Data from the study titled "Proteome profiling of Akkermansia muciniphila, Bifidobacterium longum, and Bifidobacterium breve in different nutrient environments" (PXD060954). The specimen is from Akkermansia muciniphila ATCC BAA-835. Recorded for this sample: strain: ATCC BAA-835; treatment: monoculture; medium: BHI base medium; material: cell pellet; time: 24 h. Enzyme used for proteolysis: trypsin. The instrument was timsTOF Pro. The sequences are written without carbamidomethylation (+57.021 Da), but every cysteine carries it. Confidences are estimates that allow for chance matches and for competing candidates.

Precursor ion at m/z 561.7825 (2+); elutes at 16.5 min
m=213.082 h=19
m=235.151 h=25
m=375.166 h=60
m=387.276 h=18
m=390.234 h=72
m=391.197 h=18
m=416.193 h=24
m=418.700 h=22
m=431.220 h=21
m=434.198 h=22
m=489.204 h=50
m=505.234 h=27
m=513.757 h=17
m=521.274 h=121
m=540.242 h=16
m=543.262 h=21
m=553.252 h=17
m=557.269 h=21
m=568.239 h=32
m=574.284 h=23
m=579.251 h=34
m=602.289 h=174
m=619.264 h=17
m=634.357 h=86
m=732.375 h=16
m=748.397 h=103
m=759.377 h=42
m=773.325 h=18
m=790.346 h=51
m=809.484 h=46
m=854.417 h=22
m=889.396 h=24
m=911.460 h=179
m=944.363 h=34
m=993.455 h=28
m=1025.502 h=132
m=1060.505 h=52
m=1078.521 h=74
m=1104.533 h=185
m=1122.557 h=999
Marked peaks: precursor = 1122.557, y8 = 911.460, b5 = 602.289, y9 = 1025.502, y5 = 521.274, y7 = 748.397, y6 = 634.357, y4 = 390.234, b3 = 375.166, b7 = 790.346, b4 = 489.204, int(NYNL) = 505.234, int(NLMG) = 416.193, int(YNL) = 391.197, b7-NH3 = 773.325
Call: PNYNLMGVSK (prob. 99%)
Modified residues: none; Error: -3.1 ppm; Matched intensity: 71%; Bonds covered: 7 of 9; Protein's organism: Akkermansia muciniphila; Precursor neutral mass: 1121.550 Da; Peptide ends: one end was not made by the enzyme